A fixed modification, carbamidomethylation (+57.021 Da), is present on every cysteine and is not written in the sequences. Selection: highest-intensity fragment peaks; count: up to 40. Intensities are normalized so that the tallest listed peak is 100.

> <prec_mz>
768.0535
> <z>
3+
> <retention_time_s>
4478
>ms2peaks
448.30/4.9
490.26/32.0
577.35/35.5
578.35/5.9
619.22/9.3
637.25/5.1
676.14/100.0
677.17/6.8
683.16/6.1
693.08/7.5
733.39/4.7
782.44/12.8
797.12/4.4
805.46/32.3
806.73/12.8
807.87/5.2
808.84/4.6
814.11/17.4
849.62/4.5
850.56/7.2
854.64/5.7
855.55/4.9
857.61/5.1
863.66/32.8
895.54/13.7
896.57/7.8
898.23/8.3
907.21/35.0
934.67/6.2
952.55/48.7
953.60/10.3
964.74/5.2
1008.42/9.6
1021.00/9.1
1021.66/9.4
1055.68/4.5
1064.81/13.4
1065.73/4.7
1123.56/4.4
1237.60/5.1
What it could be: {"HDMIGEVILDNLFEVSDLSR": 0.99}
Formula: C100H160N26O34S
Intensity explained: 82%
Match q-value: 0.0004
Measured neutral mass: 2301.139 Da
Residues the ladder does not order: H1-V7
Fragment annotation: b8²⁺ = 448.30, y4 = 490.26, y5 = 577.35, y5 iso1 = 578.35, b11²⁺ = 619.22, b12²⁺ = 676.14, b7 = 782.44, y7 = 805.46, b14²⁺ = 814.11, b15-H2O²⁺ = 854.64, b15²⁺ = 863.66, b8 = 895.54, b8 iso1 = 896.57, b16-H2O²⁺ = 898.23, b16²⁺ = 907.21, y8 = 952.55, y8 iso1 = 953.60, b17²⁺ = 964.74, b9 = 1008.42, b18²⁺ = 1021.00, b19-H2O²⁺ = 1055.68, b19²⁺ = 1064.81, b10 = 1123.56, b11 = 1237.60

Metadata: Species listed for the study: Mus musculus and Rattus norvegicus. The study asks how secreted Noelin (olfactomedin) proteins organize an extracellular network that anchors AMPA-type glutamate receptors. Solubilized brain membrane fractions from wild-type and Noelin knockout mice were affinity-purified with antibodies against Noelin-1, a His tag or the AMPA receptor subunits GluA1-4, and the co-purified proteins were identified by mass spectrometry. Proteolytic enzyme: trypsin. Which fragmentation method? CID. The fragment scans are low resolution (about ±0.5 m/z).